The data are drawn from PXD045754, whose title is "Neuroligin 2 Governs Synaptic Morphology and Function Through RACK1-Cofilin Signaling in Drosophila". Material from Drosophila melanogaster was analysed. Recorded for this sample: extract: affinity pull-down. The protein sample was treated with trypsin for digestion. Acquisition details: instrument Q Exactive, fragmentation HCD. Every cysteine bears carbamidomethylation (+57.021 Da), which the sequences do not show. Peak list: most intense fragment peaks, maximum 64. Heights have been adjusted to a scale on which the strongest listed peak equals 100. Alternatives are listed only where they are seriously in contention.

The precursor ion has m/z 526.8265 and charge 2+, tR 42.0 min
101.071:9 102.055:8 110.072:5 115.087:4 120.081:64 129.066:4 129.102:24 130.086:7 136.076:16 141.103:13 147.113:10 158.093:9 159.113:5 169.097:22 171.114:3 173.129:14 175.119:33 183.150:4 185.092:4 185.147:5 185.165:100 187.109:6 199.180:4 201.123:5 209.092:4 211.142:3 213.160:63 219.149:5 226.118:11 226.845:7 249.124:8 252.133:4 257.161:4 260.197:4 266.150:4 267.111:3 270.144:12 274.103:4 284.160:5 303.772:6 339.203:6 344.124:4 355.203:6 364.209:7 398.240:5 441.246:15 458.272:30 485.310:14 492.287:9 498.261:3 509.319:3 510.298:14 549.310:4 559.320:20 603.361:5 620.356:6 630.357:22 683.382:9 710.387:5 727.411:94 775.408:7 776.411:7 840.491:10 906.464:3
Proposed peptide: VIIPATPSVR [0.99]
Elemental formula: C48H85N13O13
Calculated monoisotopic mass: 1051.6390 Da
Mass error: -0.5 ppm
Matched intensity: 59%
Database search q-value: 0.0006
Organism: Drosophila melanogaster
Peak labels: a2 (185.165); y7 (727.411); b2 (213.160); y1 (175.119); y4 (458.272); y6 (630.357); int. PA (169.097); y5 (559.320); y4-NH3 (441.246); int. PA-CO (141.103); int. PAT (270.144); y8 (840.491); y1-NH3 (158.093); y7++ (364.209); int. SV (187.109); y7-H2O++ (355.203); int. PSV (284.160); int. SV-CO (159.113); y7-NH3 (710.387); y2-NH3 (257.161); int. PAT-H2O (252.133); int. PSV-H2O (266.150); int. PS (185.092)